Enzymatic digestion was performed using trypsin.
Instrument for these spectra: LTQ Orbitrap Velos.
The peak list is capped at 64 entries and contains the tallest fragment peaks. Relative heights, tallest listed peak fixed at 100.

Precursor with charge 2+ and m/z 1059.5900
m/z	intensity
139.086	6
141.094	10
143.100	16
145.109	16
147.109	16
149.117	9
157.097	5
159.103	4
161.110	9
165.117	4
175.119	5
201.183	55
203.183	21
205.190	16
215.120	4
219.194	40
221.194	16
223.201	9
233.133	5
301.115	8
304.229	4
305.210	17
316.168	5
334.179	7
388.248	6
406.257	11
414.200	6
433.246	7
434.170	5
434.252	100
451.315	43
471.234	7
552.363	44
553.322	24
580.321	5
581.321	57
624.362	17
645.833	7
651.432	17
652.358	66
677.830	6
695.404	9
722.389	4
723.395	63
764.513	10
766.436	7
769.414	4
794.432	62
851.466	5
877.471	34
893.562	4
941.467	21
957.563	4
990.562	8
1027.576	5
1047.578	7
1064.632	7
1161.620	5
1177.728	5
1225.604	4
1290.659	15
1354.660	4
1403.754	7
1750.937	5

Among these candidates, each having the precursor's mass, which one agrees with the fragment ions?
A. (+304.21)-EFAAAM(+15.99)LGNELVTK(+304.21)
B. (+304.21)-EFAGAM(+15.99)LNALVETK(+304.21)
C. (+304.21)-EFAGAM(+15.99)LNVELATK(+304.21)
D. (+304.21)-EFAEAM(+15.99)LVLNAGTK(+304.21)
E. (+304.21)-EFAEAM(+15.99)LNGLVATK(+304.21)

Candidate A.

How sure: almost certain
Fragment ions: 301.115 (int GNE); 305.210 (cleaved tag); 406.257 (a1); 414.200 (int LGNE); 434.252 (b1); 451.315 (y1); 552.363 (y2); 553.322 (a2); 581.321 (b2); 624.362 (a3); 651.432 (y3); 652.358 (b3); 695.404 (a4); 723.395 (b4); 764.513 (y4); 766.436 (a5); 794.432 (b5); 877.471 (b6-CH4SO); 893.562 (y5); 941.467 (b6); 990.562 (y6-NH3); 1047.578 (y7-NH3); 1064.632 (y7); 1161.620 (b9-CH4SO); 1225.604 (b9); 1290.659 (b10-CH4SO); 1354.660 (b10)